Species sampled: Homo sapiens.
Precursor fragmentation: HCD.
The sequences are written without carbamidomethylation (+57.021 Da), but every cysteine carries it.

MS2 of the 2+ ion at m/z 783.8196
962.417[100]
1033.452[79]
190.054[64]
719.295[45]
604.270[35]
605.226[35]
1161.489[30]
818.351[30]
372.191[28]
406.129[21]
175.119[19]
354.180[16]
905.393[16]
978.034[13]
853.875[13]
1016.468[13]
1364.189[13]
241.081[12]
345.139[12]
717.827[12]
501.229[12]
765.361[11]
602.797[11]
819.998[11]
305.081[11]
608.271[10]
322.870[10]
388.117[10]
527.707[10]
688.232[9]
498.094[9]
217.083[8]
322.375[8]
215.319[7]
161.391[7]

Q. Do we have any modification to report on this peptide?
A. Yes. On the peptide: acetylation on the N-terminus and oxidation on M1.

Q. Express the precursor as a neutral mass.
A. The expression (m/z − 1.00728) × 2 evaluates to 1565.625 Da.

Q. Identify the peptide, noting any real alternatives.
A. [Acetyl]-M[Oxidation]DTQAGSVDEENGR - very high, 99%

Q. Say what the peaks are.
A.
175.119	y1+
190.054	b1+
217.083	internal DT
241.081	b2-CH4SO+
305.081	b2+
345.139	internal DTQ
388.117	b3-H2O+
406.129	b3+
604.270	y5+
605.226	b5+
719.295	y6+
818.351	y7+
905.393	y8+
962.417	y9+
1033.452	y10+

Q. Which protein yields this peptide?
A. Set1/Ash2 histone methyltransferase complex subunit ASH2 (ASH2L, Q9UBL3), residues 95 to 108.

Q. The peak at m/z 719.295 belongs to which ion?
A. m/z: 719.295 | Ion: y6+ | Description: the last 6 residues (DEENGR), charge 1+

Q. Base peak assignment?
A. At m/z 962.417: y9+, corresponding to the last 9 residues (GSVDEENGR), charge 1+.

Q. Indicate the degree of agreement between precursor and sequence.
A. m/z calculated: 783.8205. Resulting error: -1.1 ppm.